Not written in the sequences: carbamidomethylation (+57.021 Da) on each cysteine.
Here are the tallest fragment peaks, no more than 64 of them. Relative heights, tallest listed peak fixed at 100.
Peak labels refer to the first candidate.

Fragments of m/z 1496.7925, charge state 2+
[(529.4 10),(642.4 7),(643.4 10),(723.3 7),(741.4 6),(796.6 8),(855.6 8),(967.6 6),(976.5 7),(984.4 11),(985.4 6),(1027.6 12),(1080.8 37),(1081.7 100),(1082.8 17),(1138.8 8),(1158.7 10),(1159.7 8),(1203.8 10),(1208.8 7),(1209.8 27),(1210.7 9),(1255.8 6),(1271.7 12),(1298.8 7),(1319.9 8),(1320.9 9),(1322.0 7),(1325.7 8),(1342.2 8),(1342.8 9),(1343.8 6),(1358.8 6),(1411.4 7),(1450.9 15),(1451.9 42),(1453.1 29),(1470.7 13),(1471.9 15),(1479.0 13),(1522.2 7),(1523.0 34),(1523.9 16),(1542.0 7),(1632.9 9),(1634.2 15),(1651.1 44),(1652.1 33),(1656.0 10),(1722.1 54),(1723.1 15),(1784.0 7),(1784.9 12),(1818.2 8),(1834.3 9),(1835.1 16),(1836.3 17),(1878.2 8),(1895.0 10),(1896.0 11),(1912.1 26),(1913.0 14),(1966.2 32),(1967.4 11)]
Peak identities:
y15: 1722.1
y14: 1651.1
y12: 1451.9
y9: 1080.8
y13: 1523.0
y14 isotope: 1652.1
y17: 1966.2
y12 isotope: 1453.1
y10: 1209.8
y16 isotope: 1836.3
y16: 1835.1
y13 isotope: 1523.9
y15 isotope: 1723.1
b14: 1470.7
b12: 1271.7
b10: 1027.6
y17 isotope: 1967.4
b16: 1656.0
b18-H2O: 1895.0
b11: 1158.7
y4: 529.4
y10 isotope: 1210.7
y14-H2O: 1632.9
b13: 1342.8
y7: 855.6
b13-NH3: 1325.7
b11 isotope: 1159.7
y11-H2O: 1319.9
b17: 1784.0
b15: 1542.0
b7-H2O: 723.3
b7: 741.4
b13 isotope: 1343.8
Ranked matches:
#1 NNILSQASQAMLAQANQQ(+0.98)PQNVLQLLR 0.50
#2 NNILSQASQAMLAQANQ(+0.98)QPQNVLQLLR 0.15
#3 NNILSQASQAMLAQANQQPQ(+0.98)NVLQLLR 0.15
#4 NNILSQASQAMLAQANQQPQN(+0.98)VLQLLR 0.05
The doubt is over which residue is modified.
Source protein: Flagellin (hag, P02968)
Protein positions: 278-304
Taxon: Bacillus subtilis

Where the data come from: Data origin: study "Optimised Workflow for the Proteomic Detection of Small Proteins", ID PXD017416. Sample from Bacillus subtilis subsp. subtilis str. 168. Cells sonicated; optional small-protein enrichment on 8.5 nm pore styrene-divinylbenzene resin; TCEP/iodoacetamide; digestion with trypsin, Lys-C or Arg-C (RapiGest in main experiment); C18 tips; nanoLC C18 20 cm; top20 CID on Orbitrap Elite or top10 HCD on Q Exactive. Sample details: strain: 168 trp+; material: cells (intracellular proteins); extract: Lys-C digest; method: LTQ Orbitrap Elite, CID. The sample was digested using trypsin. Precursor fragmentation: CID. MS2 resolution: low (0.5 m/z tolerance).